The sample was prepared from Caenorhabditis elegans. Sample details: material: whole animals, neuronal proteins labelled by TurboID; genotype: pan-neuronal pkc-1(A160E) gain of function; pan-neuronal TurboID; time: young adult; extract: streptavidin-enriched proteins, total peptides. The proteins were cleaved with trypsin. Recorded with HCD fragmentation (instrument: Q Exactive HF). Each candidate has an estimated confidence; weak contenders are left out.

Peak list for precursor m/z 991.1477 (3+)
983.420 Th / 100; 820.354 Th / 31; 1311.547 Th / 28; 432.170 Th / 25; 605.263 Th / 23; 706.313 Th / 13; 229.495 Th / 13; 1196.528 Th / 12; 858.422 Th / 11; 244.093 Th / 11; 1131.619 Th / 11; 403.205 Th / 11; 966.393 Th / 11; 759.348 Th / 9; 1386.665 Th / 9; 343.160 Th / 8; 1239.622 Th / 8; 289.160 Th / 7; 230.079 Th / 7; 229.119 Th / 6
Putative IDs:
1. STNEVDLVKPLTSYIDNVYNTSDNNR	90%
Calculated mass: 2970.4207 Da
Intensity explained: 87%
Cleavages seen: 11 of 25
Protein match: Apoptosis-linked gene 2-interacting protein X 1 (alx-1, P34552)
Residues: 13-38
Protein's organism: Caenorhabditis elegans
Precursor neutral mass: 2970.421 Da
Marked peaks:
  289.160 y2
  403.205 y3
  605.263 y5
  706.313 y6
  820.354 y7
  983.420 y8
  1196.528 y10
  1311.547 y11
  432.170 b4
  759.348 b7
  858.422 b8
  966.393 y8-NH3
  229.119 internal EV
  244.093 internal NE
  343.160 internal NEV